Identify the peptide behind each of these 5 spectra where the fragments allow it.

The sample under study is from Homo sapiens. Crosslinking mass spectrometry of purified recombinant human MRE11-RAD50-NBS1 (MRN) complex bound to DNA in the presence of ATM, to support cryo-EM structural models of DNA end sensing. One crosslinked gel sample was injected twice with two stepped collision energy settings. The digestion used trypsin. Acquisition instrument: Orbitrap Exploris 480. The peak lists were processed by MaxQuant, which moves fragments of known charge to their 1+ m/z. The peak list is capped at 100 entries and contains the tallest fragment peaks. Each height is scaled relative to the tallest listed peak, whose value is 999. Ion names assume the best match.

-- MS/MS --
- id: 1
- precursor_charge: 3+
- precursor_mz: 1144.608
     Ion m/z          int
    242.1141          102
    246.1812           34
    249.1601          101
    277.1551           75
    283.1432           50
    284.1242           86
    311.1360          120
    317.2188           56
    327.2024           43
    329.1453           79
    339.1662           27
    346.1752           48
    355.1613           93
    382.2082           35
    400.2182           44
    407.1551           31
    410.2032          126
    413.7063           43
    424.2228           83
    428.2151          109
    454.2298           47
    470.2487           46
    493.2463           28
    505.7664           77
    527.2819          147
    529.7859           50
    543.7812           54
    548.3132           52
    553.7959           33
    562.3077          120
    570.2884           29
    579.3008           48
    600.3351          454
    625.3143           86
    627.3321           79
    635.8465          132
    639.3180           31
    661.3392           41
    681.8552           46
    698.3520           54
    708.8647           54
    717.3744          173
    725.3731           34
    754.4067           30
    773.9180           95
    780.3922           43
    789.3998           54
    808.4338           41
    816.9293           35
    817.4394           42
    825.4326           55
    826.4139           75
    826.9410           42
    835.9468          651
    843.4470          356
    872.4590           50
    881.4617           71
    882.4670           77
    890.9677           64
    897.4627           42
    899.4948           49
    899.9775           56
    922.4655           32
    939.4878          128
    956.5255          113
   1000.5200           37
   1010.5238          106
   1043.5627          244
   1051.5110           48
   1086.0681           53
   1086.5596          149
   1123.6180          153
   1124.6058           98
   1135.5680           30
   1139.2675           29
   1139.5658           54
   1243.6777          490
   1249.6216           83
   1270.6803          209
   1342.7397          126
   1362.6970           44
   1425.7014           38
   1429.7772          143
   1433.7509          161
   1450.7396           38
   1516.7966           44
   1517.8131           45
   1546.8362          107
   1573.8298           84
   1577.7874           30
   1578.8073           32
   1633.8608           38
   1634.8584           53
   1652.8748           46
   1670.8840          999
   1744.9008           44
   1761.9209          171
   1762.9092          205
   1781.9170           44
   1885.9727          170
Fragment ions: 242.11 [int. PGS], 249.16 [int. YI-CO], 277.16 [int. YI], 283.14 [int. FY-CO], 284.12 [int. PGE], 311.14 [int. FY], 327.20 [int. PTK], 329.15 [int. PGSS], 355.16 [int. PGEA], 424.22 [int. LFY], 428.22 [int. PGSSV], 454.23 [int. PGEAV], 505.77 [b9++], 527.28 [int. PGSSVV], 553.80 [b10-NH3++], 562.31 [b10++], 570.29 [int. PTKNE], 627.33 [b11-NH3++], 635.85 [b11++], 708.86 [b12-NH3++], 717.37 [b12++], 754.41 [b7], 773.92 [b13++], 808.43 [b14-H2O++], 817.44 [b14++], 825.43 [y8-H2O], 826.94 [y17-H2O++], 835.95 [y17++], 843.45 [y8], 872.46 [b15-H2O++], 881.46 [b15++], 882.47 [b8], 890.97 [y18-H2O++], 899.98 [y18++], 956.53 [y9], 1010.52 [b9], 1043.56 [y10], 1086.07 [b20-H2O++], 1086.56 [b20-NH3++], 1123.62 [b10], 1243.68 [y12], 1270.68 [b11], 1342.74 [y13], 1429.78 [y14], 1433.75 [b12], 1516.80 [y15], 1517.81 [y15 isotope], 1546.84 [b13], 1573.83 [y16], 1633.86 [b14], 1634.86 [b31-NH3++], 1652.87 [y17-H2O], 1670.88 [y17], 1744.90 [b15-NH3], 1761.92 [b15], 1762.91 [b15 isotope], 1781.92 [y18-NH3], 1885.97 [y19]
Top hit: IAPTKNEQQLFYISQPGSSVVTSLSPGEAVK[+27.9949]K
Match probability: 75%
Alternative assignments: IAPTKNEQQLFYISQPGSSVVTSLSPGEAVKK[+27.9949] (prob. 15%)
Localization is not certain.

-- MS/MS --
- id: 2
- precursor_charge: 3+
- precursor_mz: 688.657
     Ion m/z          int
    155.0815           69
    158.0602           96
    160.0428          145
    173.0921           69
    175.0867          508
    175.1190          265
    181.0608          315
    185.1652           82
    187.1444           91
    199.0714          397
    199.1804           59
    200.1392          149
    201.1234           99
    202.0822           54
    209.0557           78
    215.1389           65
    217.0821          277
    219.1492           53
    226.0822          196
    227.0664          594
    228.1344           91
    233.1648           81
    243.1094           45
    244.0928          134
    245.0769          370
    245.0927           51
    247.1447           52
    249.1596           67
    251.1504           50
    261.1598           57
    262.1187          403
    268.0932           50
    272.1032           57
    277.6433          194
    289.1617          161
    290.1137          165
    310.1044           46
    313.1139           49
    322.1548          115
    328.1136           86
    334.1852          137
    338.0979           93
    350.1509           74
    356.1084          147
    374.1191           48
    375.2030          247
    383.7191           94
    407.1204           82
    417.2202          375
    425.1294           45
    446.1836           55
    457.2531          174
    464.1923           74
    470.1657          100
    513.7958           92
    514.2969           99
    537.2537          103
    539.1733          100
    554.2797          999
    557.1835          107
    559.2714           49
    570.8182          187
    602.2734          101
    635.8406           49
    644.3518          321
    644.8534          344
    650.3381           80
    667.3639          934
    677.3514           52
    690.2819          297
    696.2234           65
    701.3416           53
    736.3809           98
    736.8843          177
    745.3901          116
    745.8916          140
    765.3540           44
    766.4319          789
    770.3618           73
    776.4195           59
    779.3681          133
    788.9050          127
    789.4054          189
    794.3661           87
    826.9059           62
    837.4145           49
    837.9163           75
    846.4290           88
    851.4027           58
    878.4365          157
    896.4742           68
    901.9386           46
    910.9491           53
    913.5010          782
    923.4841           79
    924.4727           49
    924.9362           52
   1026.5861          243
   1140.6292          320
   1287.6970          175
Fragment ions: 175.12 [y1], 200.14 [int. NL-CO], 202.08 [int. NS], 217.08 [a2], 219.15 [int. FV-CO], 226.08 [int. EN-H2O], 227.07 [b2-H2O], 228.13 [int. NL], 233.16 [int. LF-CO], 243.11 [int. QN], 244.09 [int. EN], 245.08 [b2], 247.14 [int. FV], 251.15 [int. IH], 261.16 [int. LF], 262.12 [int. FN], 272.10 [int. SW[+15.9949]-H2O], 277.64 [y4++], 289.16 [y2], 290.11 [int. SW[+15.9949]], 322.15 [int. W[+15.9949]F-CO], 334.19 [y5++], 350.15 [int. W[+15.9949]F], 356.11 [b3-H2O], 374.12 [b3], 375.20 [y6-NH3++], 383.72 [y6++], 417.22 [y3], 457.25 [y7++], 464.19 [int. W[+15.9949]FN], 513.80 [y8++], 514.30 [y8++ isotope], 537.25 [y4-NH3], 554.28 [y4], 557.18 [b5-H2O], 570.82 [y9++], 635.84 [y10-NH3++], 644.35 [y10++], 644.85 [y10++ isotope], 650.34 [y5-NH3], 667.36 [y5], 745.39 [y11++], 745.89 [y11++ isotope], 766.43 [y6], 788.91 [y12++], 789.41 [y12++ isotope], 837.41 [y13-NH3++], 837.92 [y13-NH3++ isotope], 896.47 [y7-NH3], 901.94 [y14-NH3++], 913.50 [y7], 1026.59 [y8], 1140.63 [y9], 1287.70 [y10]
Top hit: EDENSW[+15.9949]FNLFVIHQNR
Match probability: 90%
Alternative assignments: none found

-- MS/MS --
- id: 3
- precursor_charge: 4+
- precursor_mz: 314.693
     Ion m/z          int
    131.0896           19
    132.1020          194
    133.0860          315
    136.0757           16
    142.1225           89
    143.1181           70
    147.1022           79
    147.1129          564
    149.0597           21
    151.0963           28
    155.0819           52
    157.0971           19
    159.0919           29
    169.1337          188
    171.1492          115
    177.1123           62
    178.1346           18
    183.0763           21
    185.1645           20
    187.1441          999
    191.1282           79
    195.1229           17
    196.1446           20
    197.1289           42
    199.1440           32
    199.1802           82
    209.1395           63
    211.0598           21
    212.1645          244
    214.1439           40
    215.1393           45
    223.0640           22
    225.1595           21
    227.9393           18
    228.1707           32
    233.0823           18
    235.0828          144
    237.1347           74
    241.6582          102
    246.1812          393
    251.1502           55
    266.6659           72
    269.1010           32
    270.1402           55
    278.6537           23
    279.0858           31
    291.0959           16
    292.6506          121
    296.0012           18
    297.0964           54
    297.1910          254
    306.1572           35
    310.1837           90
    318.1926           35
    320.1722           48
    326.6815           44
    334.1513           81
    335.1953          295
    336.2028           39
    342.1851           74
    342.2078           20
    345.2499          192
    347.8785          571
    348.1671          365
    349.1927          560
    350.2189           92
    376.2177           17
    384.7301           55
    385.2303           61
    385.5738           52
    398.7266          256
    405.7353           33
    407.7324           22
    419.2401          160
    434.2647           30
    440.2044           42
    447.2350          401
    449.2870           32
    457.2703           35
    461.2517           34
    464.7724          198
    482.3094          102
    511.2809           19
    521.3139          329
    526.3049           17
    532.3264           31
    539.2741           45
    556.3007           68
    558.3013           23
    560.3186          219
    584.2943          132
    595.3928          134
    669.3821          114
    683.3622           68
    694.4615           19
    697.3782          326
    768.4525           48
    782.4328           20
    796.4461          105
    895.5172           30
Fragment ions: 147.11 [y1], 187.14 [a2], 197.13 [b2-H2O], 215.14 [b2], 228.17 [y2-H2O], 241.66 [y4++], 246.18 [y2], 310.18 [y8+++], 334.15 [int. N[-17.0265]HV], 336.20 [int. HVV], 345.25 [y3], 347.88 [y9+++], 348.17 [int. LN[-17.0265]H], 350.22 [int. HVL], 385.57 [y10+++], 447.24 [int. LN[-17.0265]HV], 449.29 [int. VLHV], 461.25 [int. ILN[-17.0265]H], 464.77 [y8++], 482.31 [y4], 521.31 [y9++], 595.39 [y5], 694.46 [y6]
Top hit: TILN[-17.0265]HVLHVVK
Match probability: 75%
Alternative assignments: none found

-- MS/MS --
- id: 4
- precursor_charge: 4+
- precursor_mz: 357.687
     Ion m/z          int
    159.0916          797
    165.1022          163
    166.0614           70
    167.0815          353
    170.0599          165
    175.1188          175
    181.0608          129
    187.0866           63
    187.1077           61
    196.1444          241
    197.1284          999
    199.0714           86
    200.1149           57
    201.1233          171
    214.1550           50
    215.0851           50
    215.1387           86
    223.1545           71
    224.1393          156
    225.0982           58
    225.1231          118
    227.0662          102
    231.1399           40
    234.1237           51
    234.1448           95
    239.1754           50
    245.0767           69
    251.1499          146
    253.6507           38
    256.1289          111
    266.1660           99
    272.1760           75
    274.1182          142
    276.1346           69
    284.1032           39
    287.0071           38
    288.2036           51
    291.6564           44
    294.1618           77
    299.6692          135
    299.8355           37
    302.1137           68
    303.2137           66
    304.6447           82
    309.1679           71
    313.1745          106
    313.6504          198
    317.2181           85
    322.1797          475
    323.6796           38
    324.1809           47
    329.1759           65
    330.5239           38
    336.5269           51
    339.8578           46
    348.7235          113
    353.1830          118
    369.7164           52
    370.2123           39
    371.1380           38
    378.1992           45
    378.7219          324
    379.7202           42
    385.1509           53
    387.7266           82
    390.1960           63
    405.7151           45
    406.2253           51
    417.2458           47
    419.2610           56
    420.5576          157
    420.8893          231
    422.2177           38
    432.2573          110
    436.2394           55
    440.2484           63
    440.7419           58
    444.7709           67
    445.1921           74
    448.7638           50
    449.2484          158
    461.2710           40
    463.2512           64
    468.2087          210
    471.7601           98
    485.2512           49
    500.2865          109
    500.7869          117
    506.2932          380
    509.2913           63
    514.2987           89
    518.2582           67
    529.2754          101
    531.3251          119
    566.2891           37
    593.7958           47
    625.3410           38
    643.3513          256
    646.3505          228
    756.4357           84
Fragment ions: 159.09 [Imm-W], 214.16 [a2], 224.14 [b2-H2O], 225.12 [b2-NH3], 234.14 [y2], 253.65 [y4++], 313.17 [y5-H2O++], 322.18 [y5++], 353.18 [y8+++], 369.72 [y6-H2O++], 370.21 [y6-NH3++], 378.72 [y6++], 419.26 [y3], 463.25 [y7-NH3++], 468.21 [b4-H2O], 471.76 [y7++], 506.29 [y4], 529.28 [y8++], 593.80 [y9++], 625.34 [y5-H2O], 643.35 [y5], 756.44 [y6]
Top hit: QLEDWLHSK[+57.0215]SK
Match probability: 85%
Alternative assignments: none found

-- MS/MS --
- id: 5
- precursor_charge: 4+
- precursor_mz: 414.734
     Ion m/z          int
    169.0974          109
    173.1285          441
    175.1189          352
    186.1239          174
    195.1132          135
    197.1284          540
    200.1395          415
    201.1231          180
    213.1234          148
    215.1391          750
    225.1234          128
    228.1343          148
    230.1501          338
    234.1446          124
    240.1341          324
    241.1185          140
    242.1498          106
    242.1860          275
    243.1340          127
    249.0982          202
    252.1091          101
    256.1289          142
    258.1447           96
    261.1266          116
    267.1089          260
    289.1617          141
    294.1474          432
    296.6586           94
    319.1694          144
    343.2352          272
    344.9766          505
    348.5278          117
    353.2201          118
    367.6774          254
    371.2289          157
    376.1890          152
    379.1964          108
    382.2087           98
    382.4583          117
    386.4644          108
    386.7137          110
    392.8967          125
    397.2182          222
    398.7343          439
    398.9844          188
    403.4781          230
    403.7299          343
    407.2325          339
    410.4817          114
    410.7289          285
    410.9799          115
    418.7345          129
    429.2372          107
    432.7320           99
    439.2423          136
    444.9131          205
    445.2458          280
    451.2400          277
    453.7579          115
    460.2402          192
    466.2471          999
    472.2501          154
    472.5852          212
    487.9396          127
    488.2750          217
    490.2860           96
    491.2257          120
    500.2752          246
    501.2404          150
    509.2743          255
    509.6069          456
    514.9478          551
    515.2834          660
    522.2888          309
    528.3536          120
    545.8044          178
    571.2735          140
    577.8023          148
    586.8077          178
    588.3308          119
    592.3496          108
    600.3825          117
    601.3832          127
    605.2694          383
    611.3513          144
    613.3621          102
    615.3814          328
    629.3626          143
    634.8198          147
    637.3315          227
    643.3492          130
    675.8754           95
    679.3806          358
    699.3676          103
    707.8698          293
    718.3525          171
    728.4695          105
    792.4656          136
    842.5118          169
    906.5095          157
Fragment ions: 230.15 [y2-CH4SO], 234.14 [b4-NH3++], 242.19 [b2], 294.15 [y2], 343.24 [a3], 348.53 [y8+++], 353.22 [b3-H2O], 371.23 [b3], 386.46 [y12++++], 386.71 [y12++++ isotope], 398.73 [precursor-CH4SO++++], 398.98 [precursor-CH4SO++++ isotope], 407.23 [y3], 410.48 [precursor-NH3++++], 429.24 [y10+++], 432.73 [b7++], 445.25 [y7-NH3++], 453.76 [y7++], 472.25 [y11+++], 472.59 [y11+++ isotope], 490.29 [y8-CH4SO++], 500.28 [int. KEIE], 514.95 [y12+++], 515.28 [y12+++ isotope], 522.29 [y8++], 528.35 [y4-CH4SO], 577.80 [y9-H2O++], 586.81 [y9++], 592.35 [y4], 611.35 [y10-CH4SO++], 615.38 [y5-CH4SO], 643.35 [y10++], 675.88 [y11-CH4SO++], 679.38 [y5], 707.87 [y11++], 728.47 [y6-CH4SO], 792.47 [y6], 842.51 [y7-CH4SO], 906.51 [y7]
Top hit: LKEIEHNLSK[+57.0215]IM[+15.9949]K
Match probability: 90%
Alternative assignments: none found